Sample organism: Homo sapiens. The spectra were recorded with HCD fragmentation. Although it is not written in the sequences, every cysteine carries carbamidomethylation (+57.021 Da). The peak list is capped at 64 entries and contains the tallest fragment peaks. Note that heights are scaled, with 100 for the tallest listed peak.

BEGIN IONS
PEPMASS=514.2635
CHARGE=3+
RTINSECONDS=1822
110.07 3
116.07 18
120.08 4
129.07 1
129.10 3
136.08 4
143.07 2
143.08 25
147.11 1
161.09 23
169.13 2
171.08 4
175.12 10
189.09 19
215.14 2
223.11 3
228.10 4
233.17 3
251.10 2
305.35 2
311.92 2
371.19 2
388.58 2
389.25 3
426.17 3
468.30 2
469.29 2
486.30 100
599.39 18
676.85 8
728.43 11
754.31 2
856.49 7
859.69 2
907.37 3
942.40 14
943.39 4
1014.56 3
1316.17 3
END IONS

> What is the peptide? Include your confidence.
STGSGHSAQELPTIR [very strong, 99%]

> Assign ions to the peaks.
486.30 = y4, 161.09 = a2, 189.09 = b2, 599.39 = y5, 942.40 = b10, 728.43 = y6, 175.12 = y1, 676.85 = y13^2, 856.49 = y7, 228.10 = b3-H2O, 171.08 = b2-H2O, 1014.56 = y9, 389.25 = y3, 110.07 = immonium H, 468.30 = y4-H2O, 215.14 = internal TI, 371.19 = internal QEL

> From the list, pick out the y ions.
y1, y3, y4, y5, y6, y7, y9 and y13.

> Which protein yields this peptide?
Unconventional prefoldin RPB5 interactor 1 (URI1, O94763), residues 372 to 386.